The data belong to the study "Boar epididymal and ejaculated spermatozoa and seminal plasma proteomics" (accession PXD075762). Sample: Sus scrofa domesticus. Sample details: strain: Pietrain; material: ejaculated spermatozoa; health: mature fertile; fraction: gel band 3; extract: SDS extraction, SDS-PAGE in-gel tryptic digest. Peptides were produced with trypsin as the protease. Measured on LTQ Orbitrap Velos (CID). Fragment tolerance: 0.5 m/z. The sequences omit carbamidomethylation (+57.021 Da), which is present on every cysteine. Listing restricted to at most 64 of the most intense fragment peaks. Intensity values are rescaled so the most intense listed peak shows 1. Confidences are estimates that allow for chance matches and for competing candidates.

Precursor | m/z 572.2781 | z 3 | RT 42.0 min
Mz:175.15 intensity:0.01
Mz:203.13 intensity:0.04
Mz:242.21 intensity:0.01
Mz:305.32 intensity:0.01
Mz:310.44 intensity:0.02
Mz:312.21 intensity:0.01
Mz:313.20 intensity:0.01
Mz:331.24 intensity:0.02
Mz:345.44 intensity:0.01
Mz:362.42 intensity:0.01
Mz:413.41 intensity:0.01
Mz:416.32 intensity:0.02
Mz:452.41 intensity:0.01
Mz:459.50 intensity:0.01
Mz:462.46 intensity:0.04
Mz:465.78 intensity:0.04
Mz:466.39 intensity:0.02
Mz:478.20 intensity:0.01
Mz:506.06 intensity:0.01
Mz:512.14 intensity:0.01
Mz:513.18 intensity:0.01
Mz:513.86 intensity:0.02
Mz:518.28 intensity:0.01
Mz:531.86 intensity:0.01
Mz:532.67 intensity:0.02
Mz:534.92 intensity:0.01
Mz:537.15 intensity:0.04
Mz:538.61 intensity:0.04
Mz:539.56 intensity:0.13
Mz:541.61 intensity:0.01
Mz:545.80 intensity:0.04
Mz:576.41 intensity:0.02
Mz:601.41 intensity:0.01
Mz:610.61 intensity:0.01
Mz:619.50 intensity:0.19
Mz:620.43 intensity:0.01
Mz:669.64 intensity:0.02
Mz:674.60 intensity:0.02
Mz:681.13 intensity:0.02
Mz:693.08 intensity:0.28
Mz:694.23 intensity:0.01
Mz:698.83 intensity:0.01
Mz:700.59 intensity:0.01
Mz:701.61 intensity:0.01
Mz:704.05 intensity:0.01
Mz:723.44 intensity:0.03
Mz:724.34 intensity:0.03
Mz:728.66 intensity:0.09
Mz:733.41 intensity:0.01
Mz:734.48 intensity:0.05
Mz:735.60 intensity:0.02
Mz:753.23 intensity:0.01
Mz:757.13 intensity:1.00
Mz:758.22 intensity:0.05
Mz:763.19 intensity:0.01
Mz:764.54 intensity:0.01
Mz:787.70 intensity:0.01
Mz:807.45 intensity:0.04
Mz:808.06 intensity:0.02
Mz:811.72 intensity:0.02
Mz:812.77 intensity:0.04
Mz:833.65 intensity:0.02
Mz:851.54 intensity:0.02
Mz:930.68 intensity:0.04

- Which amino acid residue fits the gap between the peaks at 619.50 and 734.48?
  A residue mass of 115.03, that of aspartate (D), matches the observed gap of 114.98.

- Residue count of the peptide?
  The peptide is 15 residues long.

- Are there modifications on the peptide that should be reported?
  None to report.

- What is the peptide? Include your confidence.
  1. TTGAFCFPVDSQTRK (99%)

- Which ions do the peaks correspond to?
  * 203.13 = b2
* 310.44 = y5²⁺
* 462.46 = y11³⁺
* 465.78 = y8²⁺
* 539.56 = y9²⁺
* 619.50 = y5
* 620.43 = y5 isotope
* 693.08 = y11²⁺
* 728.66 = y12²⁺
* 734.48 = y6
* 735.60 = y6 isotope
* 757.13 = y13²⁺
* 807.45 = y14²⁺
* 930.68 = y8

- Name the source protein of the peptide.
  Polycystin family receptor for egg jelly (A0A8D0Z542), residues 981 to 995 (shared; other genes: 8).

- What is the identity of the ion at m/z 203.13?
  The ion at m/z 203.13 is b2, corresponding to the first 2 residues (TT), charge 1+.

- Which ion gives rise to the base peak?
  The ion at m/z 757.13 is y13²⁺, corresponding to the last 13 residues (GAFCFPVDSQTRK), charge 2+.